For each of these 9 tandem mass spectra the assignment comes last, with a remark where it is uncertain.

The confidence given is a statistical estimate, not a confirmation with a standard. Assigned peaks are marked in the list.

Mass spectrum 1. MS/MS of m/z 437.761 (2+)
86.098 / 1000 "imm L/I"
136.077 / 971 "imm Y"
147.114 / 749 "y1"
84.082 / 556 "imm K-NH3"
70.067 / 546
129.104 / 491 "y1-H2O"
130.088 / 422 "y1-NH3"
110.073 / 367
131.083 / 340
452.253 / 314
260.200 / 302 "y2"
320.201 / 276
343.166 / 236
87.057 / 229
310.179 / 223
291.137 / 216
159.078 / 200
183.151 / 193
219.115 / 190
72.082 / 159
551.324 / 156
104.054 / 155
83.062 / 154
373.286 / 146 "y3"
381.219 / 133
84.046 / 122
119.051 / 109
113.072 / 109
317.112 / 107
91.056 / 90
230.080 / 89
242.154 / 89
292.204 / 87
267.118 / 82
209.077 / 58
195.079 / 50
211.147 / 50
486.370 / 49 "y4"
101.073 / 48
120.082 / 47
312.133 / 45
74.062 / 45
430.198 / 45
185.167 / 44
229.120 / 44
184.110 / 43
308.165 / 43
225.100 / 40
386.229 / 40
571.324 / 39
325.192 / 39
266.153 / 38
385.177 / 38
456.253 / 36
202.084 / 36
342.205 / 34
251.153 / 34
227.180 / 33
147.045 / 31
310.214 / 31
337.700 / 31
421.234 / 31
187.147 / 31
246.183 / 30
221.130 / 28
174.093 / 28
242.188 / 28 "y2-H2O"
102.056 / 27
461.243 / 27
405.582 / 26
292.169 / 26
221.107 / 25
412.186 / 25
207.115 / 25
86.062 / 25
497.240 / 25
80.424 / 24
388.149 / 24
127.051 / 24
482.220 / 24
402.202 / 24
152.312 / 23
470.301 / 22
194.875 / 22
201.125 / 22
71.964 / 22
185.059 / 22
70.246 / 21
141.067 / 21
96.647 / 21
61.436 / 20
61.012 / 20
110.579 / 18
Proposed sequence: (ac)-E(pyro)YALILK with an M+1 precursor, probability 99%
Chemical formula: C43H68N8O11

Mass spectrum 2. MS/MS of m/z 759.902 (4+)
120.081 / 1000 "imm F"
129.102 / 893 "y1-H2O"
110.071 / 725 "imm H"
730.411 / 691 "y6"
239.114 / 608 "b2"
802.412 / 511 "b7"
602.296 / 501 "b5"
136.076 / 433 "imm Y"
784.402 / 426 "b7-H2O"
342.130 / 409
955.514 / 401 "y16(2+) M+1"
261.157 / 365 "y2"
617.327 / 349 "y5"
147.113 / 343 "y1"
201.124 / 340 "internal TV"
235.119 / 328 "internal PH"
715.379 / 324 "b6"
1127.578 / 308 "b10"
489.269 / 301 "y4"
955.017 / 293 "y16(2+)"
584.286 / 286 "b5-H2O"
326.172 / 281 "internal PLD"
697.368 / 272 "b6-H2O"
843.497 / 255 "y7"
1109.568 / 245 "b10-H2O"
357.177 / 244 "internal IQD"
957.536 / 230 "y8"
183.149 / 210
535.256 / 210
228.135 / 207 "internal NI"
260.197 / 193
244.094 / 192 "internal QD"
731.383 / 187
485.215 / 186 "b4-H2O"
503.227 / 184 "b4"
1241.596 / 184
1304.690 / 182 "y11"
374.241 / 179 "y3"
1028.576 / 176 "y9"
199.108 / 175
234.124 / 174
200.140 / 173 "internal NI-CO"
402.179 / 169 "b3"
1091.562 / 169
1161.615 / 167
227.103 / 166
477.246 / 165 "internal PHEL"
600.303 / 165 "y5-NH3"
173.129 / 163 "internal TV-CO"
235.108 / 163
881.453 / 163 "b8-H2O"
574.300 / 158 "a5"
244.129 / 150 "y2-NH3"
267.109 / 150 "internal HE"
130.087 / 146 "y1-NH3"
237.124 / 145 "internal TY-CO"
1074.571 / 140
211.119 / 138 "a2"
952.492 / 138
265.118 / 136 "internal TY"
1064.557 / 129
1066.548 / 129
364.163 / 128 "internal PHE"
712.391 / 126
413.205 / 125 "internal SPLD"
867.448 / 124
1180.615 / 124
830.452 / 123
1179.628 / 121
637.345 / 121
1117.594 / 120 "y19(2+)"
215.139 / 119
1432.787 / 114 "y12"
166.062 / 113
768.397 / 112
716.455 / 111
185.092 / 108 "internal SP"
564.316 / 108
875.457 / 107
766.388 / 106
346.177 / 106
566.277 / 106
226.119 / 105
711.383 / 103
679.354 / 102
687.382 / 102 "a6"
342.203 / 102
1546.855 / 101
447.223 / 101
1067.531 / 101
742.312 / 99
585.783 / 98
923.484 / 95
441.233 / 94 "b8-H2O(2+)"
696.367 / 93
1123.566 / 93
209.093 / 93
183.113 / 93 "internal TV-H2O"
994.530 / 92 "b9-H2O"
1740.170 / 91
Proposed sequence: HTYTVLSPLDPHELKEFANIIQDINK with an M+1 precursor, probability 90%
Chemical formula: C138H215N35O42

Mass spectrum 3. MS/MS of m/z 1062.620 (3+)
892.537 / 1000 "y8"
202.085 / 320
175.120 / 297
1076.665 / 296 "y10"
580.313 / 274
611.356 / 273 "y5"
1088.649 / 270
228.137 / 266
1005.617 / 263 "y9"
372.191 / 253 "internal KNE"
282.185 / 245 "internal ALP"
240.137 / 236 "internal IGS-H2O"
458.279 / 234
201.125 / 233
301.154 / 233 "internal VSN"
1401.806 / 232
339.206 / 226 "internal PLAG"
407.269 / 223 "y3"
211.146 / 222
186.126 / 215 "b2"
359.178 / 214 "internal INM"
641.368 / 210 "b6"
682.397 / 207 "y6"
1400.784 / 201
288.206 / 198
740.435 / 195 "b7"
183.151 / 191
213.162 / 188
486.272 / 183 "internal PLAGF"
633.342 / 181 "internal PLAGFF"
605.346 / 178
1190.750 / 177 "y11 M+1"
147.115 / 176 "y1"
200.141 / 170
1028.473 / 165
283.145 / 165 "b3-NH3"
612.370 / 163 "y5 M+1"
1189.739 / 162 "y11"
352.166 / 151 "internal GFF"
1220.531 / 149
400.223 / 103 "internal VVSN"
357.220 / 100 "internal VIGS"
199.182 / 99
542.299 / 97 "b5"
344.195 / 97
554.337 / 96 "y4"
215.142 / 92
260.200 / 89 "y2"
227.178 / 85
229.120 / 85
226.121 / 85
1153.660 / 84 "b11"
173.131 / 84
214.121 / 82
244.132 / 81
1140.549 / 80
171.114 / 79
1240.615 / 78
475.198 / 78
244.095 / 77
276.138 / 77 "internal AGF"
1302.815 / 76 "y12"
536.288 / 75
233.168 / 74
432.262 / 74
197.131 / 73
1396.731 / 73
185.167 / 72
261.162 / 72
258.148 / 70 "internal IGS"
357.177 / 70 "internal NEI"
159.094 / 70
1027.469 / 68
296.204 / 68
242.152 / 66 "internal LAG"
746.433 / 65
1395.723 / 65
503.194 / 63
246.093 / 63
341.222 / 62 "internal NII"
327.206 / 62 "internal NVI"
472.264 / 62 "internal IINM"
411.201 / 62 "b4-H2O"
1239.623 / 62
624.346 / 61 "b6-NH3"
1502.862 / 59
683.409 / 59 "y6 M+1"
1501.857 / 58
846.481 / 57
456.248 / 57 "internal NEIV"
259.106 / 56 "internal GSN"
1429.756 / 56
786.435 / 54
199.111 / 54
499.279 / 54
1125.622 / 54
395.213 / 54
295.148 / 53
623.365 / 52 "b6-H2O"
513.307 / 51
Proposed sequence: GKNEIVVSNVIGSNIINMLLALPLAGFFLK with an M+1 precursor, probability 40% or GKNEIVVSNVIGSN(deam)IINMLLALPLAGFFLK, probability 30% or GKNEIVVSNVIGSNIIN(deam)MLLALPLAGFFLK, probability 15% or GKNEIVVSN(deam)VIGSNIINMLLALPLAGFFLK, probability 5%

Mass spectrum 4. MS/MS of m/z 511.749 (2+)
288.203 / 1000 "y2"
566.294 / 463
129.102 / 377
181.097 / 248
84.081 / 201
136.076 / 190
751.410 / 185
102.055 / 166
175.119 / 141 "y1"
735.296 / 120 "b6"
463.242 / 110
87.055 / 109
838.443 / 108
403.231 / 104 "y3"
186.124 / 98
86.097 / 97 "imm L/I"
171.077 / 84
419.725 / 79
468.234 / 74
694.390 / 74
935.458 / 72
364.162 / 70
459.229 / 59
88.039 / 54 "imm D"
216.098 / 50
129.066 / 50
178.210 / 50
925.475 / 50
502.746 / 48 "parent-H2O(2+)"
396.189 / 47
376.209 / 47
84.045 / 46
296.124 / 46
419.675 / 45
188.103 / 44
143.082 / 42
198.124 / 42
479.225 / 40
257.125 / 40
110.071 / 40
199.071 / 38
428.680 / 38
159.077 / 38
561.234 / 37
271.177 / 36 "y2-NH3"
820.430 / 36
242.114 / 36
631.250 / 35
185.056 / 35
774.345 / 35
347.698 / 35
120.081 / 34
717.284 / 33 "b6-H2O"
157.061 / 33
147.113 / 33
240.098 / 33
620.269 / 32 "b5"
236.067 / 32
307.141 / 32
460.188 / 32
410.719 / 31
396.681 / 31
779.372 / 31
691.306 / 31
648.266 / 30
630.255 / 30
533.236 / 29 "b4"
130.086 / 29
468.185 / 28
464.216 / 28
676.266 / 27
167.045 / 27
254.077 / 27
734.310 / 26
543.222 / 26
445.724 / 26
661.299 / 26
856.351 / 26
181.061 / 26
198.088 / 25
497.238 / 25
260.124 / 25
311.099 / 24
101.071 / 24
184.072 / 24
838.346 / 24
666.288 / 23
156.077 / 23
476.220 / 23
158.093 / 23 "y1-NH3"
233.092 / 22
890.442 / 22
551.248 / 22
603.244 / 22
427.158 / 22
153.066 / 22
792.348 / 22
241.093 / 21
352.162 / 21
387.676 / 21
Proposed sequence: (ac)-LIS(ph)PSDIR, probability 98%
Chemical formula: C41H72N11O17P

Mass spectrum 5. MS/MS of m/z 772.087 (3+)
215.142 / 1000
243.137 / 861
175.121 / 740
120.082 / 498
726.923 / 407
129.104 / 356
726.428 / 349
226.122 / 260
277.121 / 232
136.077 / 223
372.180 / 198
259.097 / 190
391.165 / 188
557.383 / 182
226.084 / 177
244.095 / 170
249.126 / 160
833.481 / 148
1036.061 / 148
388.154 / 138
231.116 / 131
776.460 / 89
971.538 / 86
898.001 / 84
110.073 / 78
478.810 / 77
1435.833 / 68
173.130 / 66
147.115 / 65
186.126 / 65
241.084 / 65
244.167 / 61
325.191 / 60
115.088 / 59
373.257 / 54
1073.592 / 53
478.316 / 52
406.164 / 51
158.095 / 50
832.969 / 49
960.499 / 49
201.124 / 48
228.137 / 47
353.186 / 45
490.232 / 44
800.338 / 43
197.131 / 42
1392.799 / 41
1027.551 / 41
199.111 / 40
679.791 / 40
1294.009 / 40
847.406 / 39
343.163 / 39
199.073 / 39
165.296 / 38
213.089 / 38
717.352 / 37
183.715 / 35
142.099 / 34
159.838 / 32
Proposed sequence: none found

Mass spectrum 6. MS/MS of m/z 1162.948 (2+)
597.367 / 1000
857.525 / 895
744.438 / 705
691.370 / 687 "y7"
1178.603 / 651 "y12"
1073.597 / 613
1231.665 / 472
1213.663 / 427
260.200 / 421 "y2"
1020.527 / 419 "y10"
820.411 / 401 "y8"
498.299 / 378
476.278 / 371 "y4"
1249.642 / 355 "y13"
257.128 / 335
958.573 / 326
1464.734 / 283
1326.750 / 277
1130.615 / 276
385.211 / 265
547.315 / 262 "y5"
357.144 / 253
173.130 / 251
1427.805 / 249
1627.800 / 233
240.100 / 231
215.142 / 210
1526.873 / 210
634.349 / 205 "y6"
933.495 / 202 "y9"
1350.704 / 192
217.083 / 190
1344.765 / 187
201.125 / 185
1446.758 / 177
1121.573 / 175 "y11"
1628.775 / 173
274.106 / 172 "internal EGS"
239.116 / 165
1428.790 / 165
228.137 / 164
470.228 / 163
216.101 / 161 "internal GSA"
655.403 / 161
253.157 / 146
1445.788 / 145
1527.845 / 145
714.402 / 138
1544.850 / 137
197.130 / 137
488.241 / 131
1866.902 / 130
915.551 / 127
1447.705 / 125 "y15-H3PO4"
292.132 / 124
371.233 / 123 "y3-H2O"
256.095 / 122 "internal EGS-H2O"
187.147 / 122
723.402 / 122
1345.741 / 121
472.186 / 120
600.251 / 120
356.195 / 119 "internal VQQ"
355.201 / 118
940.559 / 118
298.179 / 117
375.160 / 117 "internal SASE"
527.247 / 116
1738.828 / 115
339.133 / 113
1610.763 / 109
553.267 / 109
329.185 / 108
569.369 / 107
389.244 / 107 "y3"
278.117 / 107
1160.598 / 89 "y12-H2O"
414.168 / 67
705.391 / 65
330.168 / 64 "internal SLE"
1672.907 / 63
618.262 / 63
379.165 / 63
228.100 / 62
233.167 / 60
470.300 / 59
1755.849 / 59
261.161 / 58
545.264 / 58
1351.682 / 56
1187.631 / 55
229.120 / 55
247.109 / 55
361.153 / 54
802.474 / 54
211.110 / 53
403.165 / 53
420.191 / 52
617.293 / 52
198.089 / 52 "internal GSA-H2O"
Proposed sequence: T(ph)VQQY(ph)N(deam)T(ph)AGTSLEGSASEIK, probability 40% or T(ph)VQ(deam)QY(ph)NT(ph)AGTSLEGSASEIK, probability 20% or T(ph)VQQY(ph)NT(ph)AGTSLEGSASEIK with an M+1 precursor, probability 20% or T(ph)VQQ(deam)Y(ph)NT(ph)AGTSLEGSASEIK, probability 15%

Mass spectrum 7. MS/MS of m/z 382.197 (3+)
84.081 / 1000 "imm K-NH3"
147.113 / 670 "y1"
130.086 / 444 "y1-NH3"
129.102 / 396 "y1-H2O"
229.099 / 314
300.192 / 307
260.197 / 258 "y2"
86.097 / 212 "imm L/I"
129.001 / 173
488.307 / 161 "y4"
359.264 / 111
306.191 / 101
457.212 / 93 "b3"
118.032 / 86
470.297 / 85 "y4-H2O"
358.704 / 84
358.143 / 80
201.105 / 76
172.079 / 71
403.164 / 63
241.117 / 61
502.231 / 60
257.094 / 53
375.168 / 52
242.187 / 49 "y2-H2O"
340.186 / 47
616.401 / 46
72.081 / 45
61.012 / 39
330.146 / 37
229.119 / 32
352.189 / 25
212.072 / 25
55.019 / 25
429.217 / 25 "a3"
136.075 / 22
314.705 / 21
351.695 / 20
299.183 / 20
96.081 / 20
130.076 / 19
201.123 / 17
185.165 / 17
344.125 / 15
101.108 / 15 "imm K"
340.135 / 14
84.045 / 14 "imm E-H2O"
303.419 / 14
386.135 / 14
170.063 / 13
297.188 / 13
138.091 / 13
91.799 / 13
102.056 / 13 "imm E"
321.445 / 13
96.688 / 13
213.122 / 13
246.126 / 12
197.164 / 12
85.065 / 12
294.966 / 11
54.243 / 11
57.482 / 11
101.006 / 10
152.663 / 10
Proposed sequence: (ac)-EERAEN(deam)LIK, probability 90%
Chemical formula: C48H81N13O19

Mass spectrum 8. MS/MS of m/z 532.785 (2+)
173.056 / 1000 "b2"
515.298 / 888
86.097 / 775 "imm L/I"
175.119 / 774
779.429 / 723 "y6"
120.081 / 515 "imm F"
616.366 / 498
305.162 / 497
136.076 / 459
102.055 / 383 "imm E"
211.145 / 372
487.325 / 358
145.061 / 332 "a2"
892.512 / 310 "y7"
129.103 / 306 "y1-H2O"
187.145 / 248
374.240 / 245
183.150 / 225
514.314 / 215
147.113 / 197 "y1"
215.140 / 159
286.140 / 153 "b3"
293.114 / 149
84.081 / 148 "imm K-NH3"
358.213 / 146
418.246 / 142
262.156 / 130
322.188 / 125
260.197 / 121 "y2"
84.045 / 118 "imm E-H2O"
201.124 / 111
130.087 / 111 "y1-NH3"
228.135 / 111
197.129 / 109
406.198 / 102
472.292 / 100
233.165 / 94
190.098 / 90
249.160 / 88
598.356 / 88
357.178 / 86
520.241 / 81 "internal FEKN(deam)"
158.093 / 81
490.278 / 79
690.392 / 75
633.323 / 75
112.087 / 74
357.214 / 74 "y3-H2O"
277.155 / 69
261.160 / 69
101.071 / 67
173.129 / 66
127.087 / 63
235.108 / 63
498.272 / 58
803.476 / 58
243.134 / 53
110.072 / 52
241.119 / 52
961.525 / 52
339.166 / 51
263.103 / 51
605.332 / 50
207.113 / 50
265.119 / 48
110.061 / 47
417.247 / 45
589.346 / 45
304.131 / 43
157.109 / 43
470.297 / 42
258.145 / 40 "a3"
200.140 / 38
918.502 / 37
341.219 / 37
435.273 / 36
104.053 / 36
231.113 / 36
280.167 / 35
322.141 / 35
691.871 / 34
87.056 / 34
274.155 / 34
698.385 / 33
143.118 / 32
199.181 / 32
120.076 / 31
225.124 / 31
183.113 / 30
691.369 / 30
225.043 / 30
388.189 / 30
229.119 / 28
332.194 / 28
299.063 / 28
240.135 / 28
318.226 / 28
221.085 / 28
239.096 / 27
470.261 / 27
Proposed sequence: GDIFEKN(deam)LK, probability 98%
Chemical formula: C48H77N11O16

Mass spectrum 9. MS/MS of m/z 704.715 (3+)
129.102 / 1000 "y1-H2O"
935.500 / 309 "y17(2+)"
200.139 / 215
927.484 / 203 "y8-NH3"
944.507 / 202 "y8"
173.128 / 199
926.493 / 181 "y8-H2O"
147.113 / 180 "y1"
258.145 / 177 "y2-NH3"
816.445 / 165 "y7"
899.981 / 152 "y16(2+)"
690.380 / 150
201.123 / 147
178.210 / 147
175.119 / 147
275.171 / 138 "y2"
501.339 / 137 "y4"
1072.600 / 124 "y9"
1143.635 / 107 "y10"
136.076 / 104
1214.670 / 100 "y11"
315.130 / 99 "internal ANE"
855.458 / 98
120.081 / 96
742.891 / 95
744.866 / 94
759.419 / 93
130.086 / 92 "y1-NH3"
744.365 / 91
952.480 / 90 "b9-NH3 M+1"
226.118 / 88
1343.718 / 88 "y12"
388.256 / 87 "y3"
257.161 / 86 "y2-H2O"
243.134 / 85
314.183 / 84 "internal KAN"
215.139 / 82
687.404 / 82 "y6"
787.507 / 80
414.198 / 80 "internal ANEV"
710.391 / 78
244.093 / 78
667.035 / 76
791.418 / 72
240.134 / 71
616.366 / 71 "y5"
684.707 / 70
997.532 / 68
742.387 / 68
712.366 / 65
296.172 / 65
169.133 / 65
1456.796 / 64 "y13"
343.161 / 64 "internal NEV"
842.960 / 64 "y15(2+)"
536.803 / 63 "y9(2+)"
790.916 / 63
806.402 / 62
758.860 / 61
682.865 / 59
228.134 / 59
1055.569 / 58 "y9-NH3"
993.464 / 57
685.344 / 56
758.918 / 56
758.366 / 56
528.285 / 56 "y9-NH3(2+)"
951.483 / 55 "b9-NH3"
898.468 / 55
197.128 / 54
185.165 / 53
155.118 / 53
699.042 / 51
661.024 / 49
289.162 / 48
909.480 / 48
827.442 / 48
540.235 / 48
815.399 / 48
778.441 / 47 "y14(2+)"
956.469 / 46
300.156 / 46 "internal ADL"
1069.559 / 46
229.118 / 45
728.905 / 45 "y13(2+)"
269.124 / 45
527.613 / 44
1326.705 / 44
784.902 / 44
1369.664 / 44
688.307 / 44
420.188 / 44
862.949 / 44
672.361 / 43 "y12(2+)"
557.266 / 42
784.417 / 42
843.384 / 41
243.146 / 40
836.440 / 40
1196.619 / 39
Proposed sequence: (ac)-AKANEVLEAAKQEADLLQK with an M+1 precursor, probability 55% or (ac)-AKAN(deam)EVLEAAKQEADLLQK, probability 40%

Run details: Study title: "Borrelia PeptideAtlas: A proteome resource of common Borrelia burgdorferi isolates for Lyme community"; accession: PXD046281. Organism: Borreliella burgdorferi.